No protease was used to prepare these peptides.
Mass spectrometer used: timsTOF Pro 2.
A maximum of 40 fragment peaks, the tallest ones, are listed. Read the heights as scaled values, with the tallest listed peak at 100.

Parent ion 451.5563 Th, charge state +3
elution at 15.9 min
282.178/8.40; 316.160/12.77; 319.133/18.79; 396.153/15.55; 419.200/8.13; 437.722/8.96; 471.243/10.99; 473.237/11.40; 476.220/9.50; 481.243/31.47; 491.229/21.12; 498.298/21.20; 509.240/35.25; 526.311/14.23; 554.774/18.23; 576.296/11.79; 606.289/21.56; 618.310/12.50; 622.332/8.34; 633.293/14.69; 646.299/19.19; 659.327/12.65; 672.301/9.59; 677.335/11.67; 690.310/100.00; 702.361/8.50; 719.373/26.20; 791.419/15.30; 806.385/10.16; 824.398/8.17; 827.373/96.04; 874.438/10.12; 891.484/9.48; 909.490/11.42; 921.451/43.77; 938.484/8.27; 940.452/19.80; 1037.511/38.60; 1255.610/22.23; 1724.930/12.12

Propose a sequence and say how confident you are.
PFAPLHGGGSLHY
Confidence: 99%

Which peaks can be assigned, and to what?
int(APL) at 282.178, b3 at 316.160, y2 at 319.133, y11²⁺ at 554.774, y6 at 633.293, y7-H2O at 672.301, y7 at 690.310, b7-H2O at 702.361, y8 at 827.373, b10 at 921.451, y9 at 940.452, y10 at 1037.511, y12 at 1255.610

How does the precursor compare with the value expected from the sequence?
Since the calculated m/z is 451.5630, the error works out to -14.9 ppm.